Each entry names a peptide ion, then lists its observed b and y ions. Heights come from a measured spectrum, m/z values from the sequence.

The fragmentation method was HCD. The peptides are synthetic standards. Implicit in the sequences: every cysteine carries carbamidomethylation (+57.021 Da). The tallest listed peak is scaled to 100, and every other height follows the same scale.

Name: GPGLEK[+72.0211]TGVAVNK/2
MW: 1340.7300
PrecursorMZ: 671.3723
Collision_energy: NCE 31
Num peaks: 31
147.113 34 y1
155.081 49 b2
212.103 79 b3
261.156 100 y2
294.179 1 y6 2+
325.187 28 b4
344.703 1 y7 2+
360.224 27 y3
431.261 50 y4
444.761 1 y8 2+
454.230 19 b5
456.245 1 b9 2+
509.282 2 y9 2+
530.330 6 y5
541.298 2 b11 2+
565.824 4 y10 2+
587.351 43 y6
598.320 2 b12 2+
642.862 27 y12 2+
654.346 34 b6
688.399 66 y7
755.393 7 b7
812.415 5 b8
888.515 59 y8
911.483 9 b9
982.520 19 b10
1017.557 64 y9
1081.589 7 b11
1130.642 9 y10
1187.663 32 y11
1195.632 2 b12

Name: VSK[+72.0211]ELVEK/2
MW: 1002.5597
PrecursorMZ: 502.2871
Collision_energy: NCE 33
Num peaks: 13
147.113 51 y1
187.108 17 b2
276.155 23 y2
375.224 20 y3
387.224 3 b3
409.237 13 y6 2+
452.753 20 y7 2+
488.308 23 y4
516.266 5 b4
617.350 40 y5
629.350 8 b5
817.467 44 y6
904.499 100 y7

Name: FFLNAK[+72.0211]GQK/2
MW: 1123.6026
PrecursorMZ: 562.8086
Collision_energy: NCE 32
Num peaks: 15
147.113 17 y1
275.171 4 y2
295.144 53 b2
332.193 28 y3
408.228 4 b3
415.740 3 y7 2+
489.274 4 y8 2+
522.271 2 b4
532.309 22 y4
603.346 27 y5
717.389 59 y6
793.424 1 b6
830.473 100 y7
850.446 1 b7
977.541 18 y8